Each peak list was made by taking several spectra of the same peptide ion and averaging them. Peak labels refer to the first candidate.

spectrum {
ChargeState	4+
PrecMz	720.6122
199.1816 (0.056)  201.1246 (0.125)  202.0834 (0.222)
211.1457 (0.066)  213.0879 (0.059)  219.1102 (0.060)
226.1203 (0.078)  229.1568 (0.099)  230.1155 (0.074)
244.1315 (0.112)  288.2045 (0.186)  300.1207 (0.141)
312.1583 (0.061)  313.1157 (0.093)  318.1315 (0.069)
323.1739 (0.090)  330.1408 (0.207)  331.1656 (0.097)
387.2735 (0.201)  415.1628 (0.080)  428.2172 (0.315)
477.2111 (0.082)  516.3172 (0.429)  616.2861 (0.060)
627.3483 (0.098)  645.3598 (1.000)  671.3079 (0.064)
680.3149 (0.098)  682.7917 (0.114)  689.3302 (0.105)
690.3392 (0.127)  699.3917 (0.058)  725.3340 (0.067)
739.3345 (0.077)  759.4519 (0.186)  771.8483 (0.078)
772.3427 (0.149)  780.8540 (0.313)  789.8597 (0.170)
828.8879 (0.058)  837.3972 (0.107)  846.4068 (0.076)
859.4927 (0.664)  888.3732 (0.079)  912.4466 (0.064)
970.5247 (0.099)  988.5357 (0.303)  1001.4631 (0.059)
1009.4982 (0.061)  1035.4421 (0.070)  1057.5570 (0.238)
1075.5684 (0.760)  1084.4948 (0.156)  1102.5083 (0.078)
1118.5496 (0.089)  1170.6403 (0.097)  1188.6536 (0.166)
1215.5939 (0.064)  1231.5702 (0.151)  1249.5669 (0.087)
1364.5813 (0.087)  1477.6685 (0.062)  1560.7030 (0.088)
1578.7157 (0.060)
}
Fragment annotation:
201.1246 → internal-LS
202.0834 → b2
288.2045 → y2
300.1207 → internal-SET-H2O
313.1157 → b3-NH3
318.1315 → internal-SET
330.1408 → b3
387.2735 → y3
477.2111 → b4
516.3172 → y4
627.3483 → y5-H2O
645.3598 → y5
682.7917 → b12++
739.3345 → b13++
780.8540 → b14-H2O++
789.8597 → b14++
837.3972 → b15-H2O++
846.4068 → b15++
859.4927 → y7
970.5247 → y8-H2O
988.5357 → y8
1057.5570 → y9-H2O
1075.5684 → y9
1170.6403 → y10-H2O
1188.6536 → y10
1364.5813 → b12
1477.6685 → b13
1560.7030 → b14-H2O
1578.7157 → b14
Candidate: SNQFGDTRIDDDLTLLSETLEEVLR (confidence 99%)
Matched intensity: 66% | Species: Escherichia coli | Stretches of unproven order: S1-N2, G5-D12, T19-L20, L24-R25

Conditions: The material is from Escherichia coli. Tandem mass spectra were obtained by HCD.